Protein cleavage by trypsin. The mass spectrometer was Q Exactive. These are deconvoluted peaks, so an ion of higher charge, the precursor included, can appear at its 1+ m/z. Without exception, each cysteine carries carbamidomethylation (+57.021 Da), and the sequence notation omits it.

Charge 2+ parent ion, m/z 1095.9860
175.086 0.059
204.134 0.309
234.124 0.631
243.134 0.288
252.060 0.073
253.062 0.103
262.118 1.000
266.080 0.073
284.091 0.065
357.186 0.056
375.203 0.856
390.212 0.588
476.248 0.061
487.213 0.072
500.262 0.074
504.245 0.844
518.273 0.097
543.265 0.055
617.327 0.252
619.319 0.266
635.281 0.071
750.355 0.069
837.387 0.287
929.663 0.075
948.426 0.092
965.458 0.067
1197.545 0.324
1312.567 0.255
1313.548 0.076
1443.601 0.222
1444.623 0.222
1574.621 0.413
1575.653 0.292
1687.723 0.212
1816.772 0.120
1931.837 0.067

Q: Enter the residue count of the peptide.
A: Residue count: 18.

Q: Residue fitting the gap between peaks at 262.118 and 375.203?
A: The observed gap, 113.085, agrees with the residue mass of leucine or isoleucine (L/I), 113.084.

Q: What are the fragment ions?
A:
y2 +GK 204.134
y3 +W 390.212
y4 +Q 518.273
y5 +T 619.319
y6 +M 750.355
y7 +S 837.387
y8 +Q 965.458
y10 +TM 1197.545
y11 +D 1312.567
y12 +M 1443.601
y13 +M 1574.621
y14 +I 1687.723
y15 +E 1816.772
b2 +NF 262.118
b3 +I 375.203
b4 +E 504.245
b5 +I 617.327
y4-H2O 500.262
y8-NH3 948.426
b3-H2O 357.186
b4-NH3 487.213
a2 234.124
a4 476.248
internal IE 243.134

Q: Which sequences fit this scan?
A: NFIEIMMDTMQSMTQWGK
Confidence: 99%
Next best: none found

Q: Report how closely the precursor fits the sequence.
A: The m/z should be 1095.9882 in theory, so the error is -2.0 ppm.

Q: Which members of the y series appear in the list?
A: y2, y3, y4, y5, y6, y7, y8, y10, y11, y12, y13, y14 and y15.

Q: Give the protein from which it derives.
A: EF-hand domain-containing protein (NEMVEDRAFT_v1g224223, A7T9M9), residues 69 to 86.

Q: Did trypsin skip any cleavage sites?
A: None were missed.